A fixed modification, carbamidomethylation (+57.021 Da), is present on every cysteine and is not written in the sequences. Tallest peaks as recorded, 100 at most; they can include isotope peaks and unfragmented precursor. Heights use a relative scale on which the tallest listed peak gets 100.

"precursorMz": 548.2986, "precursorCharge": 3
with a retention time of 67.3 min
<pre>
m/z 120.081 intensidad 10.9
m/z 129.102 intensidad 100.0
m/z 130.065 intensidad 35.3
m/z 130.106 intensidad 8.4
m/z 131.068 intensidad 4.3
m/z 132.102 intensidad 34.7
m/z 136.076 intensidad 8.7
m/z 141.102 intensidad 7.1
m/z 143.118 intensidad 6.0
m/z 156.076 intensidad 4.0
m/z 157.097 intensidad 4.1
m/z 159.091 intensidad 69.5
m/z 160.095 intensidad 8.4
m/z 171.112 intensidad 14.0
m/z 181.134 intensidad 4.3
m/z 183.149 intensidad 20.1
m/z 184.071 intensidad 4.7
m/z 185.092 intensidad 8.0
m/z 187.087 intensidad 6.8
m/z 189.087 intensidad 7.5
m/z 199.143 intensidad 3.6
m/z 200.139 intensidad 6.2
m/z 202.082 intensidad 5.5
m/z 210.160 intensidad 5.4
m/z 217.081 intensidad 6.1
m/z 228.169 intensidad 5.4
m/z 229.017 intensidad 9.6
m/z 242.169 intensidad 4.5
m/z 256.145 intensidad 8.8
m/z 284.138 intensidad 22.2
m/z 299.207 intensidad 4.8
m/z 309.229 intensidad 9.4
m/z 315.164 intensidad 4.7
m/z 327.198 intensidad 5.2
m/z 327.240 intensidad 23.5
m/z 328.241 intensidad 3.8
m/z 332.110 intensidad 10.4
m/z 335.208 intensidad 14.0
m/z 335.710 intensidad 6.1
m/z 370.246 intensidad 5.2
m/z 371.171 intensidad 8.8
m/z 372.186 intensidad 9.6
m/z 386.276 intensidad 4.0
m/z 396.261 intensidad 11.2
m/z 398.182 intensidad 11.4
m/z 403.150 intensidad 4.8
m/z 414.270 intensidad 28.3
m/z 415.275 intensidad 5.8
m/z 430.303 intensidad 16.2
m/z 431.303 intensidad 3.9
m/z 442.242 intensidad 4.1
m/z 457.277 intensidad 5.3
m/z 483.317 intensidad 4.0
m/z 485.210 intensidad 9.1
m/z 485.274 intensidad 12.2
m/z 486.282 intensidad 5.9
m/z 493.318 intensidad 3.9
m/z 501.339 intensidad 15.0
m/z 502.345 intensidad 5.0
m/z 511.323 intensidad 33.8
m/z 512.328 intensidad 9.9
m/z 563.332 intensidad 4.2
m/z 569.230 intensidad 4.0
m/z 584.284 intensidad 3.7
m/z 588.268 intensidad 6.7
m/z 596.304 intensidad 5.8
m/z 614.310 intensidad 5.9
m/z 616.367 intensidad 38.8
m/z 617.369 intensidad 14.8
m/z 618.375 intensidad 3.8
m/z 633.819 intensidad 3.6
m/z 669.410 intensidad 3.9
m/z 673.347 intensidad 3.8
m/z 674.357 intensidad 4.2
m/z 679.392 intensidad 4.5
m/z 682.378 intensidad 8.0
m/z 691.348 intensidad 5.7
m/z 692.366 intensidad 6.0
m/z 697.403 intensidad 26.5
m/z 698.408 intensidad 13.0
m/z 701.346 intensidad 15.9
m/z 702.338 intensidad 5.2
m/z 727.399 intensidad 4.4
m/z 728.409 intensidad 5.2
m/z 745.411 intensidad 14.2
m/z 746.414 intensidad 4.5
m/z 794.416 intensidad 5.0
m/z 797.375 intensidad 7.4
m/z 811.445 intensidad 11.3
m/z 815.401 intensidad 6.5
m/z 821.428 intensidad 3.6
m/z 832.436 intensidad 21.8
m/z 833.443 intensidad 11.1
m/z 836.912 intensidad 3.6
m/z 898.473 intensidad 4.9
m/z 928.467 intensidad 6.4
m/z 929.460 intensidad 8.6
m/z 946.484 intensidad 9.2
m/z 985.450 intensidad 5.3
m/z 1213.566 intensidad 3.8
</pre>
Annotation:
- y(1), 132.10
- y(4), 430.30
- y(5), 501.34
- y(6), 616.37
- y(7), 745.41
- y(8), 832.44
- y(9), 946.48
- b(2), 228.17
- b(3), 327.24
- b(4), 414.27
- b(5), 511.32
- b(6), 697.40
- b(7), 811.45
- b(8), 898.47
- y(7)-H2O, 727.40
- y(9)-H2O, 928.47
- y(9)-NH3, 929.46
- b(2)-H2O, 210.16
- b(3)-H2O, 309.23
- b(4)-H2O, 396.26
- b(5)-H2O, 493.32
- b(6)-H2O, 679.39
- b(7)-NH3, 794.42
- a(4), 386.28
- a(6), 669.41
- GL-CO internal, 143.12
- SP-CO internal, 157.10
- GL internal, 171.11
- NS-H2O internal, 184.07
- SP internal, 185.09
- SE-CO internal, 189.09
- VV internal, 199.14
- AK internal, 200.14
- NS internal, 202.08
- SE internal, 217.08
- PW-CO internal, 256.15
- PW internal, 284.14
- KGL internal, 299.21
- DAK internal, 315.16
- SED internal, 332.11
- AKGL internal, 370.25
- SPW internal, 371.17
- DAKG internal, 372.19
- PWN internal, 398.18
- imm. W, 159.09
- imm. W iso1, 160.10
- b(3) iso1, 328.24
- b(4) iso1, 415.28
- y(4) iso1, 431.30
- y(5) iso1, 502.35
- b(5) iso1, 512.33
- y(6) iso1, 617.37
- y(6) iso2, 618.38
- b(6) iso1, 698.41
- y(7) iso1, 746.41
- y(8) iso1, 833.44
Suggested sequence: KVVSPWNSEDAKGLI [very strong, 99%]
Theoretical neutral mass: 1641.8726 Da; Mass error: +0.8 ppm; Explained intensity: 61%; Bond coverage: 11 of 14; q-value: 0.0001; Organism: Homo sapiens; Precursor neutral mass: 1641.874 Da; Order not shown by the fragments: K1-V2, K12-L14

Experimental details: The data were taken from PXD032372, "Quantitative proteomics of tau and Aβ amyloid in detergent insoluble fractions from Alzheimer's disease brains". The sample was obtained from Homo sapiens. enzyme=Lys-N. MS/MS on Orbitrap Eclipse, fragmentation by HCD.